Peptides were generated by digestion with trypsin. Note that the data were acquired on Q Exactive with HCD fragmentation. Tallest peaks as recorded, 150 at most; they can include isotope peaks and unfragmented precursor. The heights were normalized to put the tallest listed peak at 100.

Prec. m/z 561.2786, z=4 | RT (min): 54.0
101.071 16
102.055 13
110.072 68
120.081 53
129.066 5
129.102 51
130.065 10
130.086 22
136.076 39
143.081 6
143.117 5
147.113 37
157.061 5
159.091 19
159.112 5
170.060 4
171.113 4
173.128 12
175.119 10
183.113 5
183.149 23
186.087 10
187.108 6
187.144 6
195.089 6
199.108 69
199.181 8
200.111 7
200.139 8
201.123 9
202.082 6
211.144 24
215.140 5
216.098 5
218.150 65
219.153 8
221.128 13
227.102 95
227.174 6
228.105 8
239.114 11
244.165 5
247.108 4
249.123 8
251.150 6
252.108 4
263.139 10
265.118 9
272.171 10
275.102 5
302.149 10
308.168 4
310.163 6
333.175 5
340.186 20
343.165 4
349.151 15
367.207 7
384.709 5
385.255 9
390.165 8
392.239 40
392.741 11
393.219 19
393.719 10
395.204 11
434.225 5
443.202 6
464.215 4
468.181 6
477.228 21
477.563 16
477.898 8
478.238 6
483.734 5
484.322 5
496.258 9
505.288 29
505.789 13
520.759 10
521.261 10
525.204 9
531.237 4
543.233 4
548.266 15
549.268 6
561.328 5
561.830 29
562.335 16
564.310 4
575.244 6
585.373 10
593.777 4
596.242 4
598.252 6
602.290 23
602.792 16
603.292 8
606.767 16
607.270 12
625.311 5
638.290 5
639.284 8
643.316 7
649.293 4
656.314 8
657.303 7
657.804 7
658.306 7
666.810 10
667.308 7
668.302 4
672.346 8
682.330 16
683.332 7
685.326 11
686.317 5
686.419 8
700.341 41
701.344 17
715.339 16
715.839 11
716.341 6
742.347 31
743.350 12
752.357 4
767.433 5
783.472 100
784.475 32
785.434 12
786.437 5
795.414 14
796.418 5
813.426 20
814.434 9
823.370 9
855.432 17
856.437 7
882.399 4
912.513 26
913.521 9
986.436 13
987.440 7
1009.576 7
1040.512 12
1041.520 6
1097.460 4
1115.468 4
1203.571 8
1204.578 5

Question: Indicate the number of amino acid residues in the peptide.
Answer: 21 residues.

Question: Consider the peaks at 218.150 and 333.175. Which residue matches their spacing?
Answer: A residue mass of 115.027, that of aspartate (D), matches the observed gap of 115.025.

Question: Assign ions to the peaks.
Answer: imm. Q (101.071) | imm. E (102.055) | imm. H (110.072) | imm. F (120.081) | y1-H2O+ (129.102) | y1-NH3+ (130.086) | imm. Y (136.076) | y1+ (147.113) | y2-H2O+ (200.139) | y2-NH3+ (201.123) | y2+ (218.150) | y2+ iso1 (219.153) | y3+ (333.175) | int(LPE) (340.186) | y6++ (343.165) | int(YGQ) (349.151) | a4+ (367.207) | int(PEY) (390.165) | b4+ (395.204) | y4+ (434.225) | int(HTFG) (443.202) | int(HNTD) (468.181) | y13+++ (477.228) | y13+++ iso1 (477.563) | y13+++ iso2 (477.898) | y9-NH3++ (483.734) | y10++ (520.759) | y10++ iso1 (521.261) | y5-NH3+ (531.237) | y5+ (548.266) | y5+ iso1 (549.268) | int(PEYGQ) (575.244) | y11-NH3++ (593.777) | y11++ (602.290) | y11++ iso1 (602.792) | y11++ iso2 (603.292) | b6-H2O+ (625.311) | b6+ (643.316) | y12-H2O++ (657.804) | y12-H2O++ iso1 (658.306) | y12++ (666.810) | y12++ iso1 (667.308) | y6-NH3+ (668.302) | a7+ (672.346) | b7-H2O+ (682.330) | b7-H2O+ iso1 (683.332) | y6+ (685.326) | b7+ (700.341) | b7+ iso1 (701.344) | y13++ (715.339) | y13++ iso1 (715.839) | y13++ iso2 (716.341) | y7+ (742.347) | y7+ iso1 (743.350) | a8+ (785.434) | a8+ iso1 (786.437) | b8-H2O+ (795.414) | b8-H2O+ iso1 (796.418) | b8+ (813.426) | b8+ iso1 (814.434) | y8+ (855.432) | y8+ iso1 (856.437) | y10+ (1040.512) | y10+ iso1 (1041.520) | y11+ (1203.571) | y11+ iso1 (1204.578)

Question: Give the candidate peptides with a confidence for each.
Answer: GSLHTFGLPEYGQLGHNTDAK, 0.99

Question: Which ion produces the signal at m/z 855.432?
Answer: Ion y8+ is the peak at m/z 855.432: the last 8 residues (LGHNTDAK), charge 1+.